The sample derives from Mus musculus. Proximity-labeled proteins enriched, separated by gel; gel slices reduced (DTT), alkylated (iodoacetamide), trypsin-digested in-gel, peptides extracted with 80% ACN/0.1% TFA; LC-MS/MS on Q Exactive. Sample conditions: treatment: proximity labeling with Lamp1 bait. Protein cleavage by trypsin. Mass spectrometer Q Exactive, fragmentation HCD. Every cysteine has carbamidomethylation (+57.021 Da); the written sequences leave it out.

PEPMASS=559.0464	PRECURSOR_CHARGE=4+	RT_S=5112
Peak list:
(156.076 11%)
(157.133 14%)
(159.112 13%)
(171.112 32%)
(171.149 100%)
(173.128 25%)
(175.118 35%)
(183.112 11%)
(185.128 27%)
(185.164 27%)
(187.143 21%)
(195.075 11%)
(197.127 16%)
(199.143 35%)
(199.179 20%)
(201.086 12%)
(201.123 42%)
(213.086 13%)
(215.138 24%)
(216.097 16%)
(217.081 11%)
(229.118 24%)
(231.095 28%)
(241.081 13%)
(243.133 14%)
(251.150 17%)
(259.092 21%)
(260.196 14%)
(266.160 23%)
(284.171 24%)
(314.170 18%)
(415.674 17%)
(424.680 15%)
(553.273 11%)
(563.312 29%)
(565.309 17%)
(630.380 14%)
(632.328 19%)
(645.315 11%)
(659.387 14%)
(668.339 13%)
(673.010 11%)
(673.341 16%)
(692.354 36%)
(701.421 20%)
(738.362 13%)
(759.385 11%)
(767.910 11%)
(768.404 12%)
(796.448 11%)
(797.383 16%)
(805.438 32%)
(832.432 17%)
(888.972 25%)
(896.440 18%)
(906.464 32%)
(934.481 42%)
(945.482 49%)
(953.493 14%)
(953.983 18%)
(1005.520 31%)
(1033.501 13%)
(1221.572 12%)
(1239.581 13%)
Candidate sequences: {"VVEELEDRPELQHVYLHK": 0.90}
PTMs: none; Chemical formula: C100H157N27O31; Explained intensity: 21%; Bond coverage: 8 of 17; Protein match: Vacuolar protein sorting-associated protein 41 homolog (Vps41, Q5KU39); Position in protein: 582-599; Protein's organism: Mus musculus; Order not fixed by the main ion series: D7-Q12, V14-L16, H17-K18
Annotated peaks: y2+ at 284.171 | y5+ at 659.387 | y6+ at 796.448 | y12++ at 767.910 | y13++ at 832.432 | y14++ at 888.972 | y15++ at 953.493 | b2+ at 199.143 | y2-H2O+ at 266.160 | y12-NH3++ at 759.385 | a2+ at 171.149